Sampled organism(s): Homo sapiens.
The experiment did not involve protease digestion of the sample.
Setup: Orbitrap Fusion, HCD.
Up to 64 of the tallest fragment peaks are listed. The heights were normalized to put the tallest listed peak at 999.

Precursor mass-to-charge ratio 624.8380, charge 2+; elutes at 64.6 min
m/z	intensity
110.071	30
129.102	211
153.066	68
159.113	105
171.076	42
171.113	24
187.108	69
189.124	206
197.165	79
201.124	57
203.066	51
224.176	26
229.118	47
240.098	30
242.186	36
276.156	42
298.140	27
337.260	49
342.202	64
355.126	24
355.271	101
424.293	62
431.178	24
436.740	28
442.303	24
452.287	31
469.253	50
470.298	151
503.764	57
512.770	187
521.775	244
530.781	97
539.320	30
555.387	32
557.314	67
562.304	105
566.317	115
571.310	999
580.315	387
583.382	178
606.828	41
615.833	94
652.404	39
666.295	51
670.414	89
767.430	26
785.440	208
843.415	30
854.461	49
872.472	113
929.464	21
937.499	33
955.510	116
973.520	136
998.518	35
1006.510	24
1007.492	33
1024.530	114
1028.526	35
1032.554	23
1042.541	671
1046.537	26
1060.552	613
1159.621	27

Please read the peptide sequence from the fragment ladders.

Given a precursor m/z of 624.8380 and a charge of 2+, the neutral mass equals 1247.661 Da.

y ions: C-terminus first, starting mass water plus a proton (19.018):
y2 189.124: +170.106 = a gap (could be A + V, or G + L/I, in either order)
y3 276.156: +87.032 = S
y 666.295: +390.139 = a gap (residues unknown)
y 1007.492: +341.197 = a gap (residues unknown)
Mass difference, last y ion to MH+: 241.18 = a gap (could be K + L/I, in either order)

Beginning at a proton (1.007), read the b ions from the N-terminus:
b2 242.186: +241.179 = a gap (could be K + L/I, in either order)
b3 355.271: +113.085 = L/I
b4 470.298: +115.027 = D
b5 583.382: +113.084 = L/I
b6 670.414: +87.032 = S
b7 785.440: +115.026 = D
b8 872.472: +87.032 = S
b9 973.520: +101.048 = T
b10 1060.552: +87.032 = S
b11 1159.621: +99.069 = V
How far from the last b ion to MH+ minus water? 71.04 = A

Putting the steps together: (241.179 Da)LDLSDSTSVA. This is not a full sequence. Mass does not tell L from I, so L stands for either.

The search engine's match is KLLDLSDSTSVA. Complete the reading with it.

- KL: calculated 241.179, observed 241.179
Its calculated mass is 1247.661 Da, and the precursor gives 1247.661.

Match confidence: 99%
Labelled peaks: internal SV-CO 159.113 | y2-H2O 171.113 | internal SV 187.108 | y2 189.124 | internal LS 201.124 | internal SD 203.066 | b2-H2O 224.176 | internal LD 229.118 | b2 242.186 | y3 276.156 | b3-H2O 337.260 | internal LLD 342.202 | b3 355.271 | internal DLSD 431.178 | b8(2+) 436.740 | a4 442.303 | b4-H2O 452.287 | b4 470.298 | b10-H2O(2+) 521.775 | b10(2+) 530.781 | a5 555.387 | b11-H2O(2+) 571.310 | b11(2+) 580.315 | b5 583.382 | p-H2O(2+) 615.833 | b6-H2O 652.404 | y7 666.295 | b6 670.414 | b7-H2O 767.430 | b7 785.440 | b8-H2O 854.461 | b8 872.472 | b9-H2O 955.510 | b9 973.520 | y10 1007.492 | a10 1032.554 | b10-H2O 1042.541 | b10 1060.552 | b11 1159.621